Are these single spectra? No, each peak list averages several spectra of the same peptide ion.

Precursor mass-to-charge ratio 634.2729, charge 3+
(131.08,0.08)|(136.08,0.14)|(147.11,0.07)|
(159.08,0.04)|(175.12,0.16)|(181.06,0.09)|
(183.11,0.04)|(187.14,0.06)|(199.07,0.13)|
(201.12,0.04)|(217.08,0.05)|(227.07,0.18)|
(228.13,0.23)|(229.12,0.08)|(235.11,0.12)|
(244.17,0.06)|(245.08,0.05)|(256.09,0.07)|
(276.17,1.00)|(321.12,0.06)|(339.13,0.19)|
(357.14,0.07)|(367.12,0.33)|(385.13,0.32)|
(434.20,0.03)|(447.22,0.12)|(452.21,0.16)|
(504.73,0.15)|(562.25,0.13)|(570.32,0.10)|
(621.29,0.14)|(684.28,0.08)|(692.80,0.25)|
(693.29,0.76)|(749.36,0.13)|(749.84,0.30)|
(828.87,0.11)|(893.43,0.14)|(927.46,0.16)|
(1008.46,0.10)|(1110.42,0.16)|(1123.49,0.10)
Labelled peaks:
- 131.08: int GT-CO
- 159.08: int GT
- 175.12: y1
- 201.12: int ID-CO
- 217.08: a2
- 227.07: b2-H2O
- 229.12: int ID
- 245.08: b2
- 276.17: y2
- 385.13: b4-H2O
- 447.22: y8²⁺
- 504.73: y9²⁺
- 562.25: y10²⁺
- 621.29: y5
- 684.28: y12-H2O²⁺
- 693.29: y12²⁺
- 749.84: y13²⁺
- 828.87: y15²⁺
- 893.43: y8
- 1008.46: y9
- 1123.49: y10
Ranking: {"EDGTIDFDDGSKTEN(+0.98)TR": "99%"}
Formula: C76H117N21O36
Monoisotopic mass: 1899.7970 Da
Explained intensity: 61%
From protein: Phosphoenolpyruvate carboxykinase (ATP) (pckA, P22259)
Location: 317-333
Species: Escherichia coli
Order not fixed by the main ion series: E1-D2, G3-T4, D6-F7, G10-K12, T13-N15

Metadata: The sample was sourced from Escherichia coli. Frag. method: HCD.